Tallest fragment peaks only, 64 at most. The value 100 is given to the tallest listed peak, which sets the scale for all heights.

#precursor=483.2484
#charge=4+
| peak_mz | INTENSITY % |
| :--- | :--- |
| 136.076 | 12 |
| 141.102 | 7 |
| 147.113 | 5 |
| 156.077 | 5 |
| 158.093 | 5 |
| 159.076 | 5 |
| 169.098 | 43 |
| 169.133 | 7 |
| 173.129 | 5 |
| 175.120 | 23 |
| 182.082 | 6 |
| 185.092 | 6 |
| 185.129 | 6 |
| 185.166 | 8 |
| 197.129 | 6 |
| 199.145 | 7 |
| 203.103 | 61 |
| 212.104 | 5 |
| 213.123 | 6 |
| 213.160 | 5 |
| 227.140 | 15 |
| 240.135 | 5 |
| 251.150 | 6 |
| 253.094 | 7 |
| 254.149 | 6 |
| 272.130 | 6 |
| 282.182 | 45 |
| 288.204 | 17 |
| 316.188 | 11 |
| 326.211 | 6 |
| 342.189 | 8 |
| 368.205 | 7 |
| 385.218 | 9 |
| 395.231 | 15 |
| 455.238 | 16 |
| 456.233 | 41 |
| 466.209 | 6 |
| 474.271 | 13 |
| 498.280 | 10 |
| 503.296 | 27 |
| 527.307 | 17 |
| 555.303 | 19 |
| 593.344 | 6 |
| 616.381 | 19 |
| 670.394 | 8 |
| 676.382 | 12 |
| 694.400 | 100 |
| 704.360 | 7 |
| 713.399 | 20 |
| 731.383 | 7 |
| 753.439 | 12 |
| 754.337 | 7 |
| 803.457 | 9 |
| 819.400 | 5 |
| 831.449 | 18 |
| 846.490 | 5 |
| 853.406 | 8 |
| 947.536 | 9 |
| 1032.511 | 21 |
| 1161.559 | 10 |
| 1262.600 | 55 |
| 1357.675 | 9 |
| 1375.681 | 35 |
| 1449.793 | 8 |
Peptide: RGQNVLTEGRDEEALSR (confidence 0.99)
Monoisotopic mass: 1928.9664 Da | Mass error: -1.0 ppm | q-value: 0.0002 | Protein: Fumarate hydratase class I (fumB, A0ABY3Z0A9) | Precursor neutral mass: 1928.964 Da | Residues the ladder does not order: R1-Q3, G9-R10, E12-S16
Marked peaks: y1-17 = 158.093 | y1 = 175.120 | b3 = 342.189 | b7^2 = 385.218 | b4 = 456.233 | a5 = 527.307 | b5 = 555.303 | y6 = 704.360 | y7 = 819.400 | y9 = 1032.511 | y10 = 1161.559 | y11 = 1262.600 | y12-18 = 1357.675 | y12 = 1375.681

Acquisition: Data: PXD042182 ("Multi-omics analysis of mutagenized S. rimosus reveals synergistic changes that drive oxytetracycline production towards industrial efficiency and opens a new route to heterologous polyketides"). In terms of species, the sample is from Streptomyces rimosus subsp. rimosus. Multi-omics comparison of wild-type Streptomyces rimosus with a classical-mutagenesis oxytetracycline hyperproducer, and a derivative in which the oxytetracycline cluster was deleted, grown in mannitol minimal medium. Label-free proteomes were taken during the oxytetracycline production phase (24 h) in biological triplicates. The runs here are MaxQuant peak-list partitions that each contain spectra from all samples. The proteins had been digested by trypsin. Instrument used: Q Exactive HF. Note that fragments of known charge are reported as if singly charged.